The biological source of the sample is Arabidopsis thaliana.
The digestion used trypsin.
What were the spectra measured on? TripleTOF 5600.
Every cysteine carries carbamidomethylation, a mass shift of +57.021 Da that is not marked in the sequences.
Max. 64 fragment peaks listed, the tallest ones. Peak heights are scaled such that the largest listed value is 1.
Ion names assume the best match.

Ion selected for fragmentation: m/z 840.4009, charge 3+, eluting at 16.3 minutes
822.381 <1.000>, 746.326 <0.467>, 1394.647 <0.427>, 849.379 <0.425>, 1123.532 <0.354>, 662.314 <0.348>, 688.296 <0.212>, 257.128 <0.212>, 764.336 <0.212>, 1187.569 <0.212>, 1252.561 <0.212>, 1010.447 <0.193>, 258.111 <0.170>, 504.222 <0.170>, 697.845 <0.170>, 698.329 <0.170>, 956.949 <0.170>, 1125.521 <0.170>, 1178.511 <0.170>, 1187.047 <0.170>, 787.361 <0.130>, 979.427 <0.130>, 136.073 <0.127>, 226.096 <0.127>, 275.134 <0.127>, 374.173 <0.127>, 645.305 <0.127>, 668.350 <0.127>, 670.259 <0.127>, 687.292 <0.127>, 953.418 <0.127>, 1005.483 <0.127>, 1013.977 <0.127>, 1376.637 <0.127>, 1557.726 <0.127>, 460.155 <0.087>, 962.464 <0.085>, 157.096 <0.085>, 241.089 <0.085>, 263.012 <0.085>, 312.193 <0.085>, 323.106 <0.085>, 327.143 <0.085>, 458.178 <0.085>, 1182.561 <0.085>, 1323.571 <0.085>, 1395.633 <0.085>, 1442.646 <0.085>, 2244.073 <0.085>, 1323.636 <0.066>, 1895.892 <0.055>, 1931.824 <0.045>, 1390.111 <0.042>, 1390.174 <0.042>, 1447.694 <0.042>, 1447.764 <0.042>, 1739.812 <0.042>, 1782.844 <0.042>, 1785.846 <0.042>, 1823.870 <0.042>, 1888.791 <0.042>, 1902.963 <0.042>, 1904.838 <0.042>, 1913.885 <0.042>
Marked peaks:
275.13: y2 +QQ
849.38: y7
962.46: y8 +I
1125.52: y9 +Y
458.18: b4
953.42: b9
1010.45: b10 +G
1123.53: b11 +L
1252.56: b12 +E
1323.64: b13 +A
662.31: b13++
1394.65: b14 +A
697.85: b14++
1557.73: b15 +Y
956.95: b18++ +INQ
1013.98: b19++ +N
1187.05: b22++ +FAQ
257.13: y2-H2O
258.11: y2-NH3
1376.64: b14-H2O
1895.89: b18-NH3
1005.48: b19-NH3++
1178.51: b22-NH3++
504.22: internal NQNF
136.07: immonium Y
1395.63: b14 iso1
Top hit: DDINSAHSLGLEAAYINQNFAQQ, 99%
Formula: C108H163N31O39
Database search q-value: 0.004
Observed mass: 2518.181 Da
Specificity: one end was not made by the enzyme
Order not fixed by the main ion series: D1-N4, S5-L9, N17-Q18, F20-A21